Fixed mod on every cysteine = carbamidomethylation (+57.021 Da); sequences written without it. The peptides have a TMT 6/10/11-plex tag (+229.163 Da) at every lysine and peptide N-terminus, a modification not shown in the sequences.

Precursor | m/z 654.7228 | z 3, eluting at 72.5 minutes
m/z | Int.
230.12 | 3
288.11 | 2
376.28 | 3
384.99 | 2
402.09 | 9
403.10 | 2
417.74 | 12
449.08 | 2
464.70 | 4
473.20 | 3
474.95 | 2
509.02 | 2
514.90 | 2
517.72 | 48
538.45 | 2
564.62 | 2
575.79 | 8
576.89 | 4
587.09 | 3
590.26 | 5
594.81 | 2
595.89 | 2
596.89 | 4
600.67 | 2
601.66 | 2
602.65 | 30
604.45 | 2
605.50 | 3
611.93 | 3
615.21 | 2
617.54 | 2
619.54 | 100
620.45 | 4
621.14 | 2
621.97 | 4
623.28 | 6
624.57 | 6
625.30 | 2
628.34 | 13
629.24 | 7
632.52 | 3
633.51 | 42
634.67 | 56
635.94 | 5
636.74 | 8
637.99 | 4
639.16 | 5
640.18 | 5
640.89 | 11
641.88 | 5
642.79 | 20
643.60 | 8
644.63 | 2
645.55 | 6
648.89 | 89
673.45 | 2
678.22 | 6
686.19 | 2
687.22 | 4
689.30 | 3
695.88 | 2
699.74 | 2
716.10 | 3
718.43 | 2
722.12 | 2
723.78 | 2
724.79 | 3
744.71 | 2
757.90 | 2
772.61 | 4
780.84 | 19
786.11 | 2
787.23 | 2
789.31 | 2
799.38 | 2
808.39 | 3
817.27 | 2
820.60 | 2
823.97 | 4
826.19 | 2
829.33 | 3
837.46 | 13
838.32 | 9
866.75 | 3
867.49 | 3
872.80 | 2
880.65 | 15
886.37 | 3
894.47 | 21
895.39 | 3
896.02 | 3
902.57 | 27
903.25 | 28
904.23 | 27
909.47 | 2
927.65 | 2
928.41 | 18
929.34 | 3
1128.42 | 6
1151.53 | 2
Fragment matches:
648.89 prec-H2O^3
517.72 y8^2
894.47 b11^2
642.79 b7^2
780.84 b9^2
928.41 b4
417.74 y6^2
402.09 y3
678.22 y5
929.34 b4 M+1
403.10 y3 M+1
Assignment: VKLEAERFENLR
Certainty: 98%
Also possible: none close
Matched intensity: 29%; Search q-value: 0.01; Protein's organism: Mus musculus; Stretches of unproven order: V1-E4, A5-E6, F8-E9, N10-L11

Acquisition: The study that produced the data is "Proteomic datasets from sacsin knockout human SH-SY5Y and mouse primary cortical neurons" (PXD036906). The biological material was derived from Mus musculus. The enzyme used for digestion was trypsin. Tandem mass spectra were obtained by CID. The fragment scans are low resolution (about ±0.5 m/z).